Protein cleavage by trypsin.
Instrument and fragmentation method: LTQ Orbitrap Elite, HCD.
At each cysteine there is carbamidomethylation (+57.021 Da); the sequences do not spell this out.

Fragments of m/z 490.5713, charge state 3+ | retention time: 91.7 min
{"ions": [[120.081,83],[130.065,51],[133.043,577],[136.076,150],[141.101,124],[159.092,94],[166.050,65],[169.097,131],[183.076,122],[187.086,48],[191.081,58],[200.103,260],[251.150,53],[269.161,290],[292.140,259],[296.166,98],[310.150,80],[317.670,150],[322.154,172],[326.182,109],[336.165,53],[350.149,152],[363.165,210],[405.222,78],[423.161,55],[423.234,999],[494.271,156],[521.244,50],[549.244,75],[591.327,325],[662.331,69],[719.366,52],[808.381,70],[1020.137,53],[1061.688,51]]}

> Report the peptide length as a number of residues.
The peptide is 13 residues long.

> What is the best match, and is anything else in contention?
AQYWLGCPAPGHL - 99%

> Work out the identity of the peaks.
m/z 423.23: y4
m/z 133.04: Imm-C(cam)
m/z 591.33: y6
m/z 269.16: y2
m/z 200.10: b2
m/z 292.14: int PGH
m/z 363.17: b3
m/z 322.15: int YW-CO
m/z 494.27: y5
m/z 350.15: int YW
m/z 136.08: Imm-Y
m/z 169.10: int PA
m/z 141.10: int PA-CO
m/z 183.08: b2-NH3
m/z 326.18: y3
m/z 296.17: y6++
m/z 159.09: Imm-W
m/z 405.22: y4-H2O
m/z 549.24: b4
m/z 808.38: y8
m/z 662.33: b5
m/z 251.15: y2-H2O

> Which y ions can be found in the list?
y2, y3, y4, y5, y6 and y8.

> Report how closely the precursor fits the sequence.
The mass error is -0.1 ppm, as the calculated m/z is 490.5713.

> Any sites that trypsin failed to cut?
There are none.